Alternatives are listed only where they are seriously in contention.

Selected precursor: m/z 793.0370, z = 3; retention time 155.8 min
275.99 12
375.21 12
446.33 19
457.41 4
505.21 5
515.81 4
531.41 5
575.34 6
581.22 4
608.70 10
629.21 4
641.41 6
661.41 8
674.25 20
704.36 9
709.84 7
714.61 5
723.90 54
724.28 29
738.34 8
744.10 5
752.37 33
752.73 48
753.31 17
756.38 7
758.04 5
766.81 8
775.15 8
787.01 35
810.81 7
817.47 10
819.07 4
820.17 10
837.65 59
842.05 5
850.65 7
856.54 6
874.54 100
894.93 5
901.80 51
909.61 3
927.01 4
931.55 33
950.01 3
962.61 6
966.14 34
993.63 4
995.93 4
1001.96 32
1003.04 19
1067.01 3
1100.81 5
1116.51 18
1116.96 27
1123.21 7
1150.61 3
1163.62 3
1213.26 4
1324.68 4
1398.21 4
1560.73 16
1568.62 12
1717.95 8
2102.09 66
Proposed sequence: HDDIPEQAFYMVGGIEEAVEK
Estimated probability: 99%
PTMs: none
Formula: C105H157N25O36S
Theoretical neutral mass: 2376.0944 Da
Precursor mass error: -2.2 ppm
Share of listed intensity explained: 64%
Bonds covered: 11 of 20
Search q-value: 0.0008
Protein's organism: Desulfonema magnum
Measured neutral mass: 2376.089 Da
Marked peaks: 375.21 y3; 446.33 y4; 515.81 y10++; 575.34 y5; 581.22 y11++; 608.70 b10++; 674.25 b11++; 704.36 y6; 723.90 b12++; 752.73 b13++; 787.01 parent-H2O+++; 817.47 y7; 837.65 b15++; 856.54 y8-H2O; 874.54 y8; 901.80 b16++; 931.55 y9; 966.14 b17++; 1001.96 b18++; 1324.68 y12; 1560.73 b14; 2102.09 b19

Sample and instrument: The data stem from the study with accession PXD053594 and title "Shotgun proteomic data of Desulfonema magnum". The sample was obtained from Desulfonema magnum str. Montpellier. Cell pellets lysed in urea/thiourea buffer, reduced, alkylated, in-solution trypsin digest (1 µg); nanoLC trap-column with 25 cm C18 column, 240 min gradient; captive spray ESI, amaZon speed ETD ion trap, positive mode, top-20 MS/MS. Protein cleavage by trypsin. For these measurements the instrument was Bruker Daltonics amaZon series. The fragment scans are low resolution (about ±0.5 m/z).